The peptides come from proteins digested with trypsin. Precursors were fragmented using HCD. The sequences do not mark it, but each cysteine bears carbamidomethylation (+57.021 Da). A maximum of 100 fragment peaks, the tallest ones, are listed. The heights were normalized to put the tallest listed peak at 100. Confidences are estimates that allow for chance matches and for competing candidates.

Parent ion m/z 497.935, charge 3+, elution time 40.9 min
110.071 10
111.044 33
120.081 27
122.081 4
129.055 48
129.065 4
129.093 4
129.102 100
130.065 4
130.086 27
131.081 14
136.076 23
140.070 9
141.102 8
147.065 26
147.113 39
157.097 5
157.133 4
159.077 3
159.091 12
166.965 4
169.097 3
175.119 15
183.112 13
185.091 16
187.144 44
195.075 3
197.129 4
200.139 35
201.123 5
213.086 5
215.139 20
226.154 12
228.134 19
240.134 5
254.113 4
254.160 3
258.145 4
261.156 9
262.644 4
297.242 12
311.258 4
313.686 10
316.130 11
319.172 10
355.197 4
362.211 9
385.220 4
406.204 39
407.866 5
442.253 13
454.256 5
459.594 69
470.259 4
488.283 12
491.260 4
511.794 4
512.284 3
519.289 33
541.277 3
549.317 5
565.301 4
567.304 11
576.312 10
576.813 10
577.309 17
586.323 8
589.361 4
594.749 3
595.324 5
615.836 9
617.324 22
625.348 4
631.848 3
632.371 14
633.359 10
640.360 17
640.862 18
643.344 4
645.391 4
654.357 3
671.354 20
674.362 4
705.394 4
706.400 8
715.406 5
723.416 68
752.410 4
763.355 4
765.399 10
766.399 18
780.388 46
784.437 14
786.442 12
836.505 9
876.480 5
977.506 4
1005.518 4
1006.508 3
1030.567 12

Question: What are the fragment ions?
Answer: {"y1": 147.113, "y4": 470.259, "y5 2+": 313.686, "y6": 723.416, "y6 2+": 362.211, "y7": 836.505, "y8 2+": 511.794, "y9 2+": 576.312, "y10 2+": 640.360, "y11 3+": 459.594, "b2": 213.086, "y1-H2O": 129.102, "y1-NH3": 130.086, "y2-H2O": 258.145, "y2-NH3 2+": 130.065, "y3-H2O": 355.197, "y9-H2O 2+": 567.304, "y10-NH3 2+": 631.848, "b2-H2O": 195.075, "b8-NH3": 1005.518, "a2": 185.091, "int(PKEW)": 541.277, "int(PRPPE)": 577.309, "int(PKEWI)": 654.357, "imm. W": 159.091, "y9 2+ isotope": 576.813, "y10 2+ isotope": 640.862}

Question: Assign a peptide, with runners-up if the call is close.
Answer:
#1 DPKEWIPRPPEK	confident, 99%